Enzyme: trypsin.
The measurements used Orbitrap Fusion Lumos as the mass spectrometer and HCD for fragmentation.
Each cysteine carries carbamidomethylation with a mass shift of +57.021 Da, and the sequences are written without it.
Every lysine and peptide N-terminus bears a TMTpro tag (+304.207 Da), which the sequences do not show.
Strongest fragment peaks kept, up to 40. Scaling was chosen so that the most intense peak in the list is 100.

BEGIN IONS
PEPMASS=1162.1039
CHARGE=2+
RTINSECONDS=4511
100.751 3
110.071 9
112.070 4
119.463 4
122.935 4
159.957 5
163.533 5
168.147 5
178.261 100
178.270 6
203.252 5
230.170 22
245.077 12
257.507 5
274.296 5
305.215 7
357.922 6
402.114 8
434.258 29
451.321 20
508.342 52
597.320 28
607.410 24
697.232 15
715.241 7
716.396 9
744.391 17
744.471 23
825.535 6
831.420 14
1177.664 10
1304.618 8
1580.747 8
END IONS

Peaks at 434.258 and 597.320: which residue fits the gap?
The gap amounts to 163.062; the matching residue is tyrosine (Y) at residue mass 163.063.

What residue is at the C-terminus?
Residue: lysine (K).

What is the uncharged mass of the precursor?
2322.193 Da, the result of (m/z minus 1.00728) times 2.

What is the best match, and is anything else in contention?
EYFSWEGTFQHVGK (near certain)

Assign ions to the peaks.
110.071 immonium H, 305.215 whole tag, 434.258 b_1, 451.321 y_1, 508.342 y_2, 597.320 b_2, 607.410 y_3, 716.396 a_3, 744.391 b_3, 744.471 y_4, 831.420 b_4, 1177.664 y_8, 1304.618 b_8

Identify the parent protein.
Elongation factor 1-gamma (Eef1g, Q9D8N0), residues 415 to 428.

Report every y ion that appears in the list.
y1, y2, y3, y4 and y8.